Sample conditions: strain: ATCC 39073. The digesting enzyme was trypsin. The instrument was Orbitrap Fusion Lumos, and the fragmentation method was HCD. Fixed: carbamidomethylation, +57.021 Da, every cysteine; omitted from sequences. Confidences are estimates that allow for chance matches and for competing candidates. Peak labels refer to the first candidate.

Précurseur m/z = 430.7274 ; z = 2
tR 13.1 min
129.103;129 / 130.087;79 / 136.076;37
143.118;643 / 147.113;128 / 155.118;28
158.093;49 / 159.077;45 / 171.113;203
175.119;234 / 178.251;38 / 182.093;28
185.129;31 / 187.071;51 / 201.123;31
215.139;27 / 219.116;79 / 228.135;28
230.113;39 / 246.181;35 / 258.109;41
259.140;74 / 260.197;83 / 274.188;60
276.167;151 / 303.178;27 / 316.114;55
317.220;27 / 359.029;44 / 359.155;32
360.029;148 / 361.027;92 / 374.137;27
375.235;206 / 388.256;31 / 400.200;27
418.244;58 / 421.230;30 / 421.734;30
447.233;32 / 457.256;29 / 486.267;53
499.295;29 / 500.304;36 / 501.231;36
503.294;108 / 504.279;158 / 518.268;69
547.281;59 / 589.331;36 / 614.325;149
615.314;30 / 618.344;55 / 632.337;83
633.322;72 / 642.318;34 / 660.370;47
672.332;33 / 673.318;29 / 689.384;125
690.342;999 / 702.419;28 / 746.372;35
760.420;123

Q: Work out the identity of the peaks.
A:
m/z 143.118: a2
m/z 158.093: y1-NH3
m/z 159.077: GE-CO internal
m/z 171.113: b2
m/z 175.119: y1
m/z 187.071: GE internal
m/z 201.123: VT internal
m/z 228.135: b3
m/z 259.140: y2-NH3
m/z 276.167: y2
m/z 316.114: GEE internal
m/z 375.235: y3
m/z 486.267: y4-H2O
m/z 504.279: y4
m/z 615.314: y5-H2O
m/z 633.322: y5
m/z 672.332: y6-H2O
m/z 673.318: y6-NH3
m/z 690.342: y6

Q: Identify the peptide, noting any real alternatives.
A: AVGEEVTR - confident, 99%